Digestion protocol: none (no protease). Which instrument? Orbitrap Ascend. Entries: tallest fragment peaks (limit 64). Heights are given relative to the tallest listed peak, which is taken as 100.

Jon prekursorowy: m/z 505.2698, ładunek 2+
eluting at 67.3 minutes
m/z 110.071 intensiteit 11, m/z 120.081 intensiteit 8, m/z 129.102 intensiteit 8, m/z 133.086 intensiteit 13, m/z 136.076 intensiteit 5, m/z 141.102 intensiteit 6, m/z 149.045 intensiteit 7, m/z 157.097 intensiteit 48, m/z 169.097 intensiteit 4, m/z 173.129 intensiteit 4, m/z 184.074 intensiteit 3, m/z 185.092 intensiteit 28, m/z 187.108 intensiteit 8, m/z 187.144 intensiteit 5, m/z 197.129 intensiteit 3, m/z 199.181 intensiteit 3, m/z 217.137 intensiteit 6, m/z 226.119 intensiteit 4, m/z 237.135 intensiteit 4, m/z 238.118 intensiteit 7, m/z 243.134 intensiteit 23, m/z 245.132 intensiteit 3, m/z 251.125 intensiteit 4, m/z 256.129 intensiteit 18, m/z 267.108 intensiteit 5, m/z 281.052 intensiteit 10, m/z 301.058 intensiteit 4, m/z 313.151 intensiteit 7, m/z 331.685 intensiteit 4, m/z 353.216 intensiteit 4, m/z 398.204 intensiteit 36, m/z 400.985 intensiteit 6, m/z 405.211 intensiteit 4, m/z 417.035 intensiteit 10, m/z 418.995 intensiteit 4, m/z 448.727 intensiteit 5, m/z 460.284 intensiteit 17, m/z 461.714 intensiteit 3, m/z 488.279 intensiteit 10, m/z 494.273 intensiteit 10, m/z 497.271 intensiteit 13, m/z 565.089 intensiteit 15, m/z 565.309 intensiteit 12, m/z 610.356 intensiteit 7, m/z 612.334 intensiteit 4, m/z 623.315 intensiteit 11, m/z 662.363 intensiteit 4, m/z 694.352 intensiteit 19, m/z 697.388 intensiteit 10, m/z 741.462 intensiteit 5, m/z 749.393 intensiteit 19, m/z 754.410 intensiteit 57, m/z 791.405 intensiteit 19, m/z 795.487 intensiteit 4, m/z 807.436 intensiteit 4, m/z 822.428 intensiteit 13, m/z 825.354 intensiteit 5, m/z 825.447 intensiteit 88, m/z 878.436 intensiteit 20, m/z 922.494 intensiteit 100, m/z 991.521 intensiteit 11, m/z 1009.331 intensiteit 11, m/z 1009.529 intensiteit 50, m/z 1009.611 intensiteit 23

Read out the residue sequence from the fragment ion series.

At charge 2+, a precursor m/z of 505.2698 gives a neutral mass of 1008.525 Da.

y series read C-terminus first; origin at water plus a proton (19.018):
y? 398.204: +379.186 = an open gap
y? 497.271: +99.067 = V
y? 610.356: +113.085 = L/I
y? 697.388: +87.032 = S
y? 754.410: +57.022 = G
y? 825.447: +71.037 = A
y? 922.494: +97.047 = P
MH+ exceeds the last y ion by 87.04, corresponding to S

Beginning at a proton (1.007), read the b ions from the N-terminus:
b2 185.092: +184.085 = a gap (could be P + S, in either order)
b3 256.129: +71.037 = A
b4 313.151: +57.022 = G
b? 612.334: +299.183 = a gap (could be L/I + W, in either order)
b? 749.393: +137.059 = H
b? 878.436: +129.043 = E
Subtract the last b ion from the whole peptide (MH+, less water): 113.09 = L/I

The matching peptide is SPAGSIVHEL; 1008.524 Da is its calculated mass. Note that the steps do not separate L from I.

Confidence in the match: confident
Annotation: 398.20 -> y3 | 497.27 -> y4 | 610.36 -> y5 | 697.39 -> y6 | 754.41 -> y7 | 825.45 -> y8 | 922.49 -> y9 | 185.09 -> b2 | 256.13 -> b3 | 313.15 -> b4 | 612.33 -> b7 | 749.39 -> b8 | 878.44 -> b9 | 243.13 -> y2-H2O | 807.44 -> y8-H2O | 238.12 -> b3-H2O | 157.10 -> a2 | 1009.53 -> prec | 141.10 -> int. PA-CO | 169.10 -> int. PA | 226.12 -> int. PAG | 237.14 -> int. VH | 267.11 -> int. HE | 110.07 -> H immonium